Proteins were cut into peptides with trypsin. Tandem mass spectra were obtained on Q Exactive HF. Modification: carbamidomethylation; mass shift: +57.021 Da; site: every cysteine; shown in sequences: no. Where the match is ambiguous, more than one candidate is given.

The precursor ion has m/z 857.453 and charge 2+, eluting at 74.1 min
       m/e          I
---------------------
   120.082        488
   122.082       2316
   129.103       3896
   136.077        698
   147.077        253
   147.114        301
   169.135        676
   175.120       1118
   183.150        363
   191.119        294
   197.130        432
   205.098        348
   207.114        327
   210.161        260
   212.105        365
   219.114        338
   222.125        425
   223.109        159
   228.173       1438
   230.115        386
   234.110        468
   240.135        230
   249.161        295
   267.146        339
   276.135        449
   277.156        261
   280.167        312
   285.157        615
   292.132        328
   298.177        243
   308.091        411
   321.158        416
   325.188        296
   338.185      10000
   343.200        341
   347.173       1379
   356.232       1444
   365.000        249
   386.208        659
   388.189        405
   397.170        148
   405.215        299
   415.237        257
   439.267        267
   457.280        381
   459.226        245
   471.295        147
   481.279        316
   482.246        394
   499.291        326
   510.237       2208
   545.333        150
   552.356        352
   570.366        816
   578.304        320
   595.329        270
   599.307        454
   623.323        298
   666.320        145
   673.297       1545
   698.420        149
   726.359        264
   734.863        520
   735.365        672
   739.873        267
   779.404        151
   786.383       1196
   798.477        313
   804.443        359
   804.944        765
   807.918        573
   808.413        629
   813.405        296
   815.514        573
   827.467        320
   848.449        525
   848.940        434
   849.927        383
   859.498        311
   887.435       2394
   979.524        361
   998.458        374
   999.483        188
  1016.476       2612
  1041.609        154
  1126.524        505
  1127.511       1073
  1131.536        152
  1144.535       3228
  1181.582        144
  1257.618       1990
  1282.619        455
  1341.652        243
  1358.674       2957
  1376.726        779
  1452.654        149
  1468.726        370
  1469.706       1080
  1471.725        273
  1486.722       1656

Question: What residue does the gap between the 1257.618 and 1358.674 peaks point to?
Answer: With a residue mass of 101.048, threonine (T) matches the gap of 101.056.

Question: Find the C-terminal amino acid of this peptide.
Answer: Arginine, symbol R.

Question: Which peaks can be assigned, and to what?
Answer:
| m/z | ion |
|---|---|
| 175.120 | y1 |
| 338.185 | y2 |
| 510.237 | y4 |
| 673.297 | y5 |
| 786.383 | y6 |
| 887.435 | y7 |
| 1016.476 | y8 |
| 1144.535 | y9 |
| 1257.618 | y10 |
| 1358.674 | y11 |
| 1486.722 | y12 |
| 807.918 | y13^2 |
| 228.173 | b2 |
| 356.232 | b3 |
| 457.280 | b4 |
| 570.366 | b5 |
| 698.420 | b6 |
| 827.467 | b7 |
| 1041.609 | b9 |
| 1376.726 | b12 |
| 321.158 | y2-NH3 |
| 998.458 | y8-H2O |
| 1126.524 | y9-H2O |
| 1127.511 | y9-NH3 |
| 1341.652 | y11-NH3 |
| 1468.726 | y12-H2O |
| 1469.706 | y12-NH3 |
| 734.863 | y12-H2O^2 |
| 735.365 | y12-NH3^2 |
| 210.161 | b2-H2O |
| 439.267 | b4-H2O |
| 552.356 | b5-H2O |
| 848.449 | prec-H2O^2 |
| 848.940 | prec-NH3^2 |
| 212.105 | int QT-H2O |
| 230.115 | int QT |
| 249.161 | int LY-CO |
| 277.156 | int LY |
| 325.188 | int QTL-H2O |
| 343.200 | int QTL |
| 471.295 | int KQTL |
| 136.077 | Y immonium |
| 808.413 | y13^2+i |

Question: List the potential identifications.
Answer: VKQTLQETLYGDYR
Match confidence: high

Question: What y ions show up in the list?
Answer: y1, y2, y4, y5, y6, y7, y8, y9, y10, y11, y12 and y13.

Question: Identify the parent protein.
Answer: Putative cytotoxin-like protein (A0A4D5RLQ6, Ixodes scapularis), residues 192 to 205; the same sequence is also encoded elsewhere (other genes: 2).

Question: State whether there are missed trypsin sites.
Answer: Missed cleavage count: 1; located after K2.